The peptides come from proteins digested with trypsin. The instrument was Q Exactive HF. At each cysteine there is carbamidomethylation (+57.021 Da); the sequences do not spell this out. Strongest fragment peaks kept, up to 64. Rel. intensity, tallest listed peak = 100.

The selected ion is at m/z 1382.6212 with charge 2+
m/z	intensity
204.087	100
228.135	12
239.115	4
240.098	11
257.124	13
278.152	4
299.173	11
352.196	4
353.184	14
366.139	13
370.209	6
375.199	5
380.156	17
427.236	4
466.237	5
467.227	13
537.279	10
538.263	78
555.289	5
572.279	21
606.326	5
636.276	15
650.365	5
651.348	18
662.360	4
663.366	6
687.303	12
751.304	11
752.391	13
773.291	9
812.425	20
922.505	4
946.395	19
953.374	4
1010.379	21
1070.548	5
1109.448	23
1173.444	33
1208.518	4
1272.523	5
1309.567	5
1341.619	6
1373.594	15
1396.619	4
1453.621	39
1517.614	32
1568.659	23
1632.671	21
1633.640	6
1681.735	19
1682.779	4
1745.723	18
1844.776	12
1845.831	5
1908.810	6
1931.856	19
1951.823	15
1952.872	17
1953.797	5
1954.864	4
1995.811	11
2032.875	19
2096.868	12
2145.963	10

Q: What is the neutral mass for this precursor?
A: Evaluating 2 × (m/z − 1.00728) gives 2763.228 Da.

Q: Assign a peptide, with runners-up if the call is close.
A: QQLNALTSYIDGSTVYGSDDNM[+15.9949]AER [0.99]

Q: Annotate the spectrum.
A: y3 (375.199), y5 (636.276), y6 (751.304), y8 (953.374), y9 (1010.379), y10 (1173.444), y11 (1272.523), y14 (1517.614), y16 (1745.723), y17 (1908.810), y18 (1995.811), y19 (2096.868), b2 (257.124), b3 (370.209), b5 (555.289), y5-CH4SO (572.279), y6-CH4SO (687.303), y10-CH4SO (1109.448), y11-CH4SO (1208.518), y14-CH4SO (1453.621), y16-CH4SO (1681.735), y17-NH3²⁺ (946.395), y19-CH4SO (2032.875), y20-CH4SO (2145.963), y24-H2O²⁺ (1309.567), b2-H2O (239.115), b2-NH3 (240.098), b3-H2O (352.196), b3-NH3 (353.184), b4-H2O (466.237), b4-NH3 (467.227), b5-H2O (537.279), b5-NH3 (538.263), b6-H2O (650.365), b6-NH3 (651.348), b7-NH3 (752.391), internal-LN (228.135), internal-LNA (299.173)